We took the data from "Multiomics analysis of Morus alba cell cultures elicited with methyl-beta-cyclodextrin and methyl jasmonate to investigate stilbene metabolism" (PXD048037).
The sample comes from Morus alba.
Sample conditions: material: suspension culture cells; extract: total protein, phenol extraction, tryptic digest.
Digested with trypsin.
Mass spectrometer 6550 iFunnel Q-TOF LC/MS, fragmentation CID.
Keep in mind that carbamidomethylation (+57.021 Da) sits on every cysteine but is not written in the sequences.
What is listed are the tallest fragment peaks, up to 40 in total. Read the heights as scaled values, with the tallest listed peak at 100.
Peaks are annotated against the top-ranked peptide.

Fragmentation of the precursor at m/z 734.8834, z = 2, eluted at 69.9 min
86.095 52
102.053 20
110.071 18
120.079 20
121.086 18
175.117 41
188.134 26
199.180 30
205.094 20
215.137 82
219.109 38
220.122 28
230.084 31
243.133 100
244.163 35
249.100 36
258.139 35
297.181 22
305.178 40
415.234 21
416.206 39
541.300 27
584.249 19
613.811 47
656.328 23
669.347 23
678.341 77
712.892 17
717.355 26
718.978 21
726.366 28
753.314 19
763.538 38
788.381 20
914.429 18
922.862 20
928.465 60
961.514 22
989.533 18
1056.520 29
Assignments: 175.117 [y1 +R]; 928.465 [y8]; 1056.520 [y9 +Q]; 613.811 [y11(2+) +VA]; 678.341 [y12(2+) +E]; 243.133 [b2 +LE]; 541.300 [b5 +VAQ]; 669.347 [y12-H2O(2+)]; 215.137 [a2]; 726.366 [parent-NH3(2+)]; 86.095 [L/I immonium]; 110.071 [H immonium]
Best hit: LEVAQHLGESMVR, 0.60
Precursor neutral mass: 1467.752 Da